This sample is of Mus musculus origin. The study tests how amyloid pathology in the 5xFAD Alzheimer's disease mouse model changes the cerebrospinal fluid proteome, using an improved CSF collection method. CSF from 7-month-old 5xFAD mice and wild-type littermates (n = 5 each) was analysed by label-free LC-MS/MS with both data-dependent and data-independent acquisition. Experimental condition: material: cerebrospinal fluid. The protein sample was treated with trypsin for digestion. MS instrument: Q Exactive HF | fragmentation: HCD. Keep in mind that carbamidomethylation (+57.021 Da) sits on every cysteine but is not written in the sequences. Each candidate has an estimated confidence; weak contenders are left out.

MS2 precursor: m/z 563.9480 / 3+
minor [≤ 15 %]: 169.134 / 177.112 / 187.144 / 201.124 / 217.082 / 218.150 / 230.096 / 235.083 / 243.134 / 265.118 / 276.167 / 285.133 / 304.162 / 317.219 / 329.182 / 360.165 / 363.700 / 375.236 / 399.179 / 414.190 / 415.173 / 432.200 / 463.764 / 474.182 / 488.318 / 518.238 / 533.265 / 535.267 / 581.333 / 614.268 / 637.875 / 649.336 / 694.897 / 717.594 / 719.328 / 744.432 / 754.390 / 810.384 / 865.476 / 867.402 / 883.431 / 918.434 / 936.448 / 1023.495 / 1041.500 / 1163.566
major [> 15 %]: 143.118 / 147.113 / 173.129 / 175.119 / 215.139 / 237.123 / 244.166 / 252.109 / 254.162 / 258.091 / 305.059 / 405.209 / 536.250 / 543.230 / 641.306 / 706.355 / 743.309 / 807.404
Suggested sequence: LEFHNIETGIMTER
Certainty: 99%
Close rivals: none close
Mods: none
Chemical formula: C73H116N20O24S
Monoisotopic mass: 1688.8192 Da
Share of listed intensity explained: 46%
Measured neutral mass: 1688.822 Da
Order not fixed by the main ion series: L1-E2, F3-H4
Fragment assignments: y1 +R 175.119; y2 +E 304.162; y3 +T 405.209; y4 +M 536.250; y5 +I 649.336; y6 +G 706.355; y7 +T 807.404; y8 +E 936.448; y10 +NI 1163.566; b2 +LE 243.134; b5 +FHN 641.306; b6 +I 754.390; b7 +E 883.431; b9 +TG 1041.500; y4-H2O 518.238; y8-H2O 918.434; b9-H2O 1023.495; a2 215.139; int(HN) 252.109; int(FH) 285.133; int(FHN) 399.179